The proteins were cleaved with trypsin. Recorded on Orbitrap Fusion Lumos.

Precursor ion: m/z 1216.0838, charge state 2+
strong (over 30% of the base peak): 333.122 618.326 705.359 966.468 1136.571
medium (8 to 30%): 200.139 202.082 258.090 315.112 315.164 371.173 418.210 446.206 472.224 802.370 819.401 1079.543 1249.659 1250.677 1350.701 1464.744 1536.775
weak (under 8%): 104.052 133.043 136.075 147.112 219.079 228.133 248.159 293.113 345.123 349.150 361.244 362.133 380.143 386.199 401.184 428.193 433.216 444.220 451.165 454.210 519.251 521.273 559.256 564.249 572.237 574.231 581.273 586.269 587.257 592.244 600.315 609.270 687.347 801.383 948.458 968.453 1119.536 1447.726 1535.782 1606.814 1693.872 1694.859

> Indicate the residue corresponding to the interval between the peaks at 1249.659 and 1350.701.
The interval measures 101.042 and matches threonine (T), residue mass 101.048.

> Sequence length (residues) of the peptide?
Residues: 22.

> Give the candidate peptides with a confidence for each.
1) MSNIYESAANTLGIFNSPC(+57.02)LTK (99%)

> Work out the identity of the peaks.
147.112 y1+, 248.159 y2+, 361.244 y3+, 521.273 y4+, 618.326 y5+, 705.359 y6+, 819.401 y7+, 966.468 y8+, 1079.543 y9+, 1136.571 y10+, 1249.659 y11+, 1350.701 y12+, 1464.744 y13+, 1535.782 y14+, 1606.814 y15+, 1693.872 y16+, 219.079 b2+, 333.122 b3+, 446.206 b4+, 609.270 b5+, 600.315 y5-H2O+, 687.347 y6-H2O+, 801.383 y7-H2O+, 802.370 y7-NH3+, 948.458 y8-H2O+, 1119.536 y10-NH3+, 1447.726 y13-NH3+, 315.112 b3-H2O+, 428.193 b4-H2O+, 592.244 b5-NH3+, 418.210 a4+, 581.273 a5+, 200.139 internal NI-CO, 202.082 internal SN, 228.133 internal NI, 258.090 internal PC(+57.02), 293.113 internal YE, 315.164 internal SNI, 345.123 internal SPC(+57.02), 349.150 internal FNS, 362.133 internal YES-H2O, 371.173 internal PC(+57.02)L, 380.143 internal YES, 386.199 internal NTLG, 472.224 internal PC(+57.02)LT, 104.052 imm M, 133.043 imm C(cam), 136.075 imm Y, 1536.775 y14+ 13C

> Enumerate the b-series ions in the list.
b2, b3, b4 and b5.